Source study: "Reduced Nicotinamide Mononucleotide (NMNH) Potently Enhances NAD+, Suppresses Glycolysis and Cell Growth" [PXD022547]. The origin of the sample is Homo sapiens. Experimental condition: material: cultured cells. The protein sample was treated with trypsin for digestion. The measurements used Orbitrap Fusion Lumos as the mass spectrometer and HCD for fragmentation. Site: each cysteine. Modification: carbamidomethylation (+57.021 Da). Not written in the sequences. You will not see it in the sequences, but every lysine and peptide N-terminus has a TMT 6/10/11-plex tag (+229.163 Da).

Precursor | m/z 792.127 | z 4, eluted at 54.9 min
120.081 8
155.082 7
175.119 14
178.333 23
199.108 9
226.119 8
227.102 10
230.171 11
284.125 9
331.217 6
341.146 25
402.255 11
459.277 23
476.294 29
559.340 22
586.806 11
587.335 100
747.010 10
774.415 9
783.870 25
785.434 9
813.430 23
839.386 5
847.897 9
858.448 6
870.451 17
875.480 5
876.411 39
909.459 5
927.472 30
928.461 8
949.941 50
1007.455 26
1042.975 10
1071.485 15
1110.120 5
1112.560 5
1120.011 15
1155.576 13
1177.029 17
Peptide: TAGQPEGGPGADFGQSCFPAEAGRDTLSR, 99%
Formula: C130[13C]4H206N39[15N]O47S | Calculated mass: 3164.4784 Da | Matched intensity: 88% | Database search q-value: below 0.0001 | Source protein: Ubiquitin carboxyl-terminal hydrolase 10 (USP10, Q14694) | Residues: 238-266 | Taxon: Homo sapiens | Precursor neutral mass: 3164.479 Da | Order not shown by the fragments: P5-E6, S16-F18, P19-S28
Peak labels:
| m/z | ion |
|---|---|
| 175.119 | y1 |
| 586.806 | y11²⁺ |
| 783.870 | y14²⁺ |
| 847.897 | y15²⁺ |
| 876.411 | y16²⁺ |
| 949.941 | y17²⁺ |
| 1007.455 | y18²⁺ |
| 1042.975 | y19²⁺ |
| 1071.485 | y20²⁺ |
| 1120.011 | y21²⁺ |
| 747.010 | y21³⁺ |
| 1177.029 | y23²⁺ |
| 331.217 | b1 |
| 402.255 | b2 |
| 459.277 | b3 |
| 587.335 | b4 |
| 813.430 | b6 |
| 870.451 | b7 |
| 927.472 | b8 |
| 858.448 | y8-NH3 |
| 1155.576 | y11-NH3 |
| 839.386 | y15-NH3²⁺ |
| 909.459 | b8-H2O |
| 559.340 | a4 |
| 785.434 | a6 |
| 155.082 | internal GP |
| 199.108 | internal PE-CO |
| 226.119 | internal QP |
| 227.102 | internal PE |
| 284.125 | internal PEG |
| 341.146 | internal PEGG |
| 120.081 | immonium F |
| 230.171 | whole tag |